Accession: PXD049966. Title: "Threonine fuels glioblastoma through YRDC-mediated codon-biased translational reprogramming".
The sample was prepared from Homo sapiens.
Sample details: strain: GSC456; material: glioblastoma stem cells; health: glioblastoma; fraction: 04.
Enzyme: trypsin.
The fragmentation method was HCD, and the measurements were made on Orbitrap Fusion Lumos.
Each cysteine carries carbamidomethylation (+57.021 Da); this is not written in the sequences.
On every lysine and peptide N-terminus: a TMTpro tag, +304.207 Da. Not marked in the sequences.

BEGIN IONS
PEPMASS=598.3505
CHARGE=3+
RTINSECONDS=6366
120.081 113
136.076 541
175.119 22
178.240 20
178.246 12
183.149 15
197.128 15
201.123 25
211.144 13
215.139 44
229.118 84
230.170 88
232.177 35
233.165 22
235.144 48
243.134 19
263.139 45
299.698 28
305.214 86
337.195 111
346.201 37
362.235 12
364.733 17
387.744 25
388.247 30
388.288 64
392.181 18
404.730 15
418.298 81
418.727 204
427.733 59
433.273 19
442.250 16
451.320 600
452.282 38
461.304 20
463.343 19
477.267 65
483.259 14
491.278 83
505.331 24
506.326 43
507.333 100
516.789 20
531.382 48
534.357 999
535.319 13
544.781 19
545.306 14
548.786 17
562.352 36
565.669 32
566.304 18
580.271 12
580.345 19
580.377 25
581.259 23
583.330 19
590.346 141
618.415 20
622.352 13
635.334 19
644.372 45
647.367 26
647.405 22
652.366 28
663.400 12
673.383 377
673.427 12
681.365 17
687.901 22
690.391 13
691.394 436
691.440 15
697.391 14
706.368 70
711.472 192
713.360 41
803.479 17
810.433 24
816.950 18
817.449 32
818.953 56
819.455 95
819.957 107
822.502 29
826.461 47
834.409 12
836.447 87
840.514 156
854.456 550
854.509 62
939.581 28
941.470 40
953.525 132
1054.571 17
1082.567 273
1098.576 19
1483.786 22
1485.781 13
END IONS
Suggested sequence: GEVTYVELFK (0.99)
Modifications: only the fixed ones
Formula: C72[13C]14H135N13[15N]4O23
Mass error: +1.6 ppm
Explained intensity: 56%
Bond coverage: 9 of 9
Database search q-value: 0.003
Protein match: Myelin expression factor 2 (MYEF2, Q9P2K5)
Protein positions: 125-134
Taxon: Homo sapiens
Peptide ends: one end was not made by the enzyme
Fragment matches: immonium F 120.081, immonium Y 136.076, internal VT 201.123, internal EL-CO 215.139, internal EV 229.118, internal YV-CO 235.144, internal EL 243.134, internal YV 263.139, y2++ 299.698, intact tag 305.214, b1 362.235, internal YVE 392.181, y1 451.320, b2 491.278, a3 562.352, y2-H2O 580.377, b3 590.346, a4 663.400, b4-H2O 673.383, b4 691.394, y3 711.472, y4-H2O 822.502, a5 826.461, b5-H2O 836.447, y4 840.514, b5 854.456, y5 939.581, b6 953.525, a7 1054.571, b7 1082.567